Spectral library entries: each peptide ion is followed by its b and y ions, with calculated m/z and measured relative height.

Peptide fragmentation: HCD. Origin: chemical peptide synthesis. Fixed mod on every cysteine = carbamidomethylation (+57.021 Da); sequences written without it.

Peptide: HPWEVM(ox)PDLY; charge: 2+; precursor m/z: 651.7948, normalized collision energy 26
182.081 34 = y1
235.119 6 = b2
295.165 79 = y2
398.676 26 = b6²⁺
504.716 14 = b8²⁺
507.245 33 = y4
561.258 4 = b9²⁺
649.309 15 = b5
654.280 4 = y5
796.345 100 = b6
1008.424 57 = b8
1121.508 21 = b9

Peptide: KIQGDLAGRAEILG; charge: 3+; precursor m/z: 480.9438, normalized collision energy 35
189.123 15 = y2
242.186 4 = b2
328.192 1 = b6²⁺
329.698 1 = y6²⁺
370.245 3 = b3
470.272 2 = b9²⁺
505.791 4 = b10²⁺
542.293 5 = b5
570.312 100 = b11²⁺
626.854 38 = b12²⁺
655.377 2 = b6
658.388 1 = y6
683.396 2 = b13²⁺
715.410 3 = y7
726.414 1 = b7
786.447 2 = y8
939.537 1 = b9
1139.617 4 = b11
1252.701 1 = b12

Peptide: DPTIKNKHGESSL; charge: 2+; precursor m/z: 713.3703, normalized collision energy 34
110.071 2 = immonium H
132.102 3 = y1
213.087 8 = b2
219.134 5 = y2
306.166 4 = y3
314.135 23 = b3
399.229 3 = b7²⁺
427.219 3 = b4
492.230 3 = y5
500.265 5 = y9²⁺
556.807 9 = y10²⁺
560.791 7 = b10²⁺
604.307 4 = b11²⁺
607.330 12 = y11²⁺
629.289 22 = y6
647.823 6 = b12²⁺
655.857 100 = y12²⁺
669.357 2 = b6
757.384 7 = y7
797.452 2 = b7
871.427 19 = y8
934.510 2 = b8
999.522 31 = y9
1112.606 12 = y10
1213.654 5 = y11